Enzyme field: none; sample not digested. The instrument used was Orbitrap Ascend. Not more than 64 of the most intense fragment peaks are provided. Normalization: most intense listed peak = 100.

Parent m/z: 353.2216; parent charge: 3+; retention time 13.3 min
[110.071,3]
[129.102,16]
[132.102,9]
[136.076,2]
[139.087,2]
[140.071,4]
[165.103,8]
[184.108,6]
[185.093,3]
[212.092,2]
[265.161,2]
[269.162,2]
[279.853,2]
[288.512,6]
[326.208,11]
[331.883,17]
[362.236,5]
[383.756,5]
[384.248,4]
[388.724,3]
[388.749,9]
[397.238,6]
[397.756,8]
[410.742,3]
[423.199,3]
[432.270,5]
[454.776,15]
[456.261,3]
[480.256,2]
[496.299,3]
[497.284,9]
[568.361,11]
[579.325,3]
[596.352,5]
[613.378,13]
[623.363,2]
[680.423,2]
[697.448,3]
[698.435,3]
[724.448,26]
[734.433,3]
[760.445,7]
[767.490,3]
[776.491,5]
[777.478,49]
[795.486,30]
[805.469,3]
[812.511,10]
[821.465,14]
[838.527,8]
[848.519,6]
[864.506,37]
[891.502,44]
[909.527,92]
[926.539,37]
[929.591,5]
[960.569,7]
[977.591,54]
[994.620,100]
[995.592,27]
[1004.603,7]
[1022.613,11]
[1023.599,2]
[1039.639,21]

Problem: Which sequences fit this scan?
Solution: QTKRVKANL (confident, 99%)

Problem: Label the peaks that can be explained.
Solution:
132.102: y1+
362.236: b6-H2O++
397.756: b7-H2O++
454.776: b8-H2O++
496.299: b4-H2O+
497.284: b4-NH3+
596.352: b5-NH3+
613.378: b5+
724.448: b6-NH3+
795.486: b7-NH3+
812.511: b7+
909.527: b8-NH3+
929.591: y8+

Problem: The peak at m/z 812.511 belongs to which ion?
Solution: At m/z 812.511 the ion is b7+, which denotes the first 7 residues (QTKRVKA), charge 1+.